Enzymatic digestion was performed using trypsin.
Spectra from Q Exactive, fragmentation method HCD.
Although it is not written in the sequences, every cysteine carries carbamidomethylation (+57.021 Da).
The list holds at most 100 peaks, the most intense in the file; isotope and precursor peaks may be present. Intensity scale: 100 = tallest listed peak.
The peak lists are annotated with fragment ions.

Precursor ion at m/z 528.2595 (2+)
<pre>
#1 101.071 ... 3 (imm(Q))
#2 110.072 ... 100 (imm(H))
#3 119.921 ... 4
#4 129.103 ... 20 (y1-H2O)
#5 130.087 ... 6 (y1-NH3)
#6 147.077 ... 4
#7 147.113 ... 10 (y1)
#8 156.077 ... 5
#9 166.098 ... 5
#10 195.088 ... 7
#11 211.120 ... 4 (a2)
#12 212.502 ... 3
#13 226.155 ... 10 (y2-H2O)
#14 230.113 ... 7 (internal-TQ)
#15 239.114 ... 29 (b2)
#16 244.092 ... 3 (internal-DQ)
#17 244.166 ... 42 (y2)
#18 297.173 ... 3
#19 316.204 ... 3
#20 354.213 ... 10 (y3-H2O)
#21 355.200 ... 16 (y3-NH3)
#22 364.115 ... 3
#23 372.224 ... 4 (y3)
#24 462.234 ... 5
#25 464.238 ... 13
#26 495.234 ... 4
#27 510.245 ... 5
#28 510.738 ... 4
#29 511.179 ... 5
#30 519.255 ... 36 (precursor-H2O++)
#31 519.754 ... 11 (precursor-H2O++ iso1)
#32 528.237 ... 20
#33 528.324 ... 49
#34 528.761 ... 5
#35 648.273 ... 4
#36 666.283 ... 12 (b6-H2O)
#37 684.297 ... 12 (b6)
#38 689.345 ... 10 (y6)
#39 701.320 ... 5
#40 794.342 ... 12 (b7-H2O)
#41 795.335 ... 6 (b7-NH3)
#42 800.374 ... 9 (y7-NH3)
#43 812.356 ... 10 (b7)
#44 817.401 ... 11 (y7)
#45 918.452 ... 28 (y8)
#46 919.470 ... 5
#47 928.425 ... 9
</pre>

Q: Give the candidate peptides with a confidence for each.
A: HTQTTDQPK, almost certain

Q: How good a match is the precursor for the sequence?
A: The calculated m/z is 528.2594, so the error is +0.1 ppm.

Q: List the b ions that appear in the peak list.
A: b2, b6 and b7.